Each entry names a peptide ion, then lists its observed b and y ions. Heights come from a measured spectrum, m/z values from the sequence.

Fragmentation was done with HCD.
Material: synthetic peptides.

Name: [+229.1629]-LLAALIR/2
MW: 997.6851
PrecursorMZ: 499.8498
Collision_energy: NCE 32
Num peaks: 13
175.119 999 y(1)
272.184 20 y(5)^2
288.203 30 y(2)
343.254 310 b(1)
401.287 20 y(3)
456.338 150 b(2)
472.324 50 y(4)
527.375 150 b(3)
543.361 160 y(5)
598.413 480 b(4)
656.445 270 y(6)
711.497 629 b(5)
824.581 170 b(6)

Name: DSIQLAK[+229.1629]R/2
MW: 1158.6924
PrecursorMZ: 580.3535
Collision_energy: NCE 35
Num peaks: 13
175.119 999 y(1)
203.066 90 b(2)
316.150 90 b(3)
358.753 60 y(4)^2
422.782 80 y(5)^2
444.209 120 b(4)
479.324 70 y(6)^2
493.298 40 b(7)^2
522.840 669 y(7)^2
532.377 50 y(2)
603.414 120 y(3)
716.498 140 y(4)
844.557 110 y(5)

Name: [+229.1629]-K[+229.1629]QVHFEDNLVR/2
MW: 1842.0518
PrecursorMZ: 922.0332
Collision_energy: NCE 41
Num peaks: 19
175.119 579 y(1)
274.187 90 y(2)
387.271 60 y(3)
501.314 999 y(4)
549.845 100 b(5)^2
587.428 330 b(1)
614.366 100 b(6)^2
616.341 140 y(5)
671.880 300 b(7)^2
715.487 370 b(2)
728.901 360 b(8)^2
745.384 40 y(6)
814.555 180 b(3)
892.452 110 y(7)
951.614 140 b(4)
1029.511 170 y(8)
1128.580 110 y(9)
1256.638 120 y(10)
1342.752 100 b(7)

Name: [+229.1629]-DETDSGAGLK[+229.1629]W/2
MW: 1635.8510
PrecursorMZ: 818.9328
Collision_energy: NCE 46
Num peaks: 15
345.197 999 b(1)
474.240 529 b(2)
562.355 280 y(2)
575.287 180 b(3)
675.439 50 y(3)
690.314 999 b(4)
732.461 80 y(4)
777.346 250 b(5)
803.498 30 y(5)
834.368 460 b(6)
860.519 40 y(6)
905.405 320 b(7)
947.551 70 y(7)
962.426 420 b(8)
1075.510 50 b(9)

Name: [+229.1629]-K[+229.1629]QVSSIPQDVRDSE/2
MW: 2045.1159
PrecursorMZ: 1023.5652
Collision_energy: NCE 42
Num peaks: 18
148.060 40 y(1)
235.092 30 y(2)
506.221 70 y(4)
587.428 340 b(1)
605.289 999 y(5)
715.487 220 b(2)
720.316 30 y(6)
721.424 60 b(9)^2
814.555 110 b(3)
901.587 140 b(4)
906.523 30 b(12)^2
945.427 130 y(8)
988.619 250 b(5)
1058.511 20 y(9)
1101.703 90 b(6)
1232.575 50 y(11)
1441.842 50 b(9)
1459.702 20 y(13)

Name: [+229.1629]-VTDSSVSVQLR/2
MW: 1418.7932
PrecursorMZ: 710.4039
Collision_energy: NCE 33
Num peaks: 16
175.119 430 y(1)
329.239 549 b(1)
430.286 100 b(2)
545.313 739 b(3)
602.362 60 y(5)
632.345 50 b(4)
719.377 230 b(5)
788.462 60 y(7)
818.446 220 b(6)
875.495 999 y(8)
905.478 300 b(7)
990.521 180 y(9)
1004.546 170 b(8)
1091.569 789 y(10)
1132.605 240 b(9)
1245.689 140 b(10)

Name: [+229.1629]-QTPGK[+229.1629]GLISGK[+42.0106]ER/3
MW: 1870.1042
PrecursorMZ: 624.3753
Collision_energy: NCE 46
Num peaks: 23
175.119 779 y(1)
304.162 80 y(2)
358.229 999 b(1)
459.276 330 b(2)
474.267 40 y(3)
485.808 40 b(5)^2
514.319 130 b(6)^2
531.289 100 y(4)
570.861 120 b(7)^2
618.321 180 y(5)
627.403 20 b(8)^2
629.888 20 y(9)^2
658.398 20 y(10)^2
670.919 20 b(9)^2
699.429 30 b(10)^2
706.925 110 y(11)^2
731.405 100 y(6)
757.449 30 y(12)^2
784.482 30 b(11)^2
844.489 40 y(7)
901.510 130 y(8)
1315.790 20 y(10)
1412.842 20 y(11)

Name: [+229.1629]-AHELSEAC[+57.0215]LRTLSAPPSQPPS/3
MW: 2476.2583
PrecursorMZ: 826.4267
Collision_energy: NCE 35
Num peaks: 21
203.103 480 y(2)
300.155 999 y(3)
301.207 90 b(1)
438.266 60 b(2)
567.309 80 b(3)
612.299 10 y(6)
680.393 60 b(4)
698.864 10 b(10)^2
709.352 130 y(7)
749.388 40 b(11)^2
767.425 20 b(5)
791.406 20 y(15)^2
805.930 30 b(12)^2
849.446 160 b(13)^2
884.964 300 b(14)^2
896.468 30 b(6)
933.491 50 b(15)^2
982.017 20 b(16)^2
1025.533 110 b(17)^2
1081.552 40 y(11)
1089.562 270 b(18)^2

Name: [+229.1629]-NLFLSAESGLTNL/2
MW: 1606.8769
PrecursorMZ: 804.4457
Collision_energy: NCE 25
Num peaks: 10
246.145 799 y(2)
347.193 819 y(3)
604.330 300 y(6)
717.450 919 b(4)
875.519 500 b(6)
1004.561 999 b(7)
1091.593 440 b(8)
1148.615 919 b(9)
1261.699 979 b(10)
1362.747 300 b(11)